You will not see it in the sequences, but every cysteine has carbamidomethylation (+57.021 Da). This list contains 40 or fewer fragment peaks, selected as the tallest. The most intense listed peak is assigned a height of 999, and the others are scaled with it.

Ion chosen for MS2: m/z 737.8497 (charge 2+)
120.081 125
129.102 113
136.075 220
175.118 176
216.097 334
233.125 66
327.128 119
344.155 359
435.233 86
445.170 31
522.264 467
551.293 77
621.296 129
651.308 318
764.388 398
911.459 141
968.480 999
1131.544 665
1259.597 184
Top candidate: TNQYGFLESPYR
Certainty: 0.99
Modifications: none
Monoisotopic mass: 1473.6888 Da
Error: -2.7 ppm
Explained intensity: 94%
Bond coverage: 9 of 11
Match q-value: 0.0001
From protein: DNA-directed RNA polymerase subunit beta (rpoB, Q88QP2)
Protein positions: 586-597
Neutral mass: 1473.685 Da
Peak assignments: [(968.480, "y(8)"), (1131.544, "y(9)"), (522.264, "y(4)"), (764.388, "y(6)"), (344.155, "b(3)"), (216.097, "b(2)"), (651.308, "y(5)"), (136.075, "Imm-Y"), (1259.597, "y(10)"), (175.118, "y(1)"), (911.459, "y(7)"), (621.296, "y(10)-H2O 2+"), (120.081, "Imm-F"), (327.128, "b(3)-NH3"), (435.233, "y(3)")]

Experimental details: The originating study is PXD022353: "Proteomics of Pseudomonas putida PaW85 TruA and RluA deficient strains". The sample under study is from Pseudomonas putida KT2440. Experimental condition: strain: PaW85 (KT2440 isogenic); material: whole cells; genotype: truA deletion; medium: M9 glucose + casamino acids; time: mid-log phase. Cleavage enzyme: trypsin. The instrument used was LTQ Orbitrap XL.